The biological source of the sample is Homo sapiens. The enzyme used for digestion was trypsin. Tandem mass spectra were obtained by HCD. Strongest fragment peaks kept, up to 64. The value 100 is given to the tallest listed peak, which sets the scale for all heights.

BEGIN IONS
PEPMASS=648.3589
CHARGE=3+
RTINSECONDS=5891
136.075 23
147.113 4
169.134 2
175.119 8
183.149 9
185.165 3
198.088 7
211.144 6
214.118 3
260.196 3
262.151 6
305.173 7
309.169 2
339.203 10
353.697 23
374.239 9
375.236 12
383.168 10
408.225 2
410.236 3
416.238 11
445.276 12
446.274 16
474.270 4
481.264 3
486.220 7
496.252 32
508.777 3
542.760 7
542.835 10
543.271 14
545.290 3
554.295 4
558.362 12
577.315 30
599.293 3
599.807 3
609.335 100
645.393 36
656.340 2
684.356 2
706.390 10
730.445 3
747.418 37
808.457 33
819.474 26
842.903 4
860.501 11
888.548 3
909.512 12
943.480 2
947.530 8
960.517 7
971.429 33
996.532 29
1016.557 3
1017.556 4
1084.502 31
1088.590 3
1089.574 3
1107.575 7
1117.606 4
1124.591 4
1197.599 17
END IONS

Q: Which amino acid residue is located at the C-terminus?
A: Lysine (K).

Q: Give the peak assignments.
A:
147.113 y1
260.196 y2
374.239 y3
445.276 y4
558.362 y5
645.393 y6
808.457 y7
909.512 y8
996.532 y9
1124.591 y10
383.168 b3
496.252 b4
609.335 b5
305.173 b5^2
706.390 b6
353.697 b6^2
819.474 b7
410.236 b7^2
947.530 b8
474.270 b8^2
1107.575 y10-NH3
554.295 y10-NH3^2
1016.557 b9-H2O
508.777 b9-H2O^2
1117.606 b10-H2O
684.356 b12-H2O^2
183.149 internal LP-CO
211.144 internal LP
339.203 internal PIQ
136.075 Imm-Y

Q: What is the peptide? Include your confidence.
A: [+43.0058]-TTHLLPIQSTYSLANIK, probability 0.99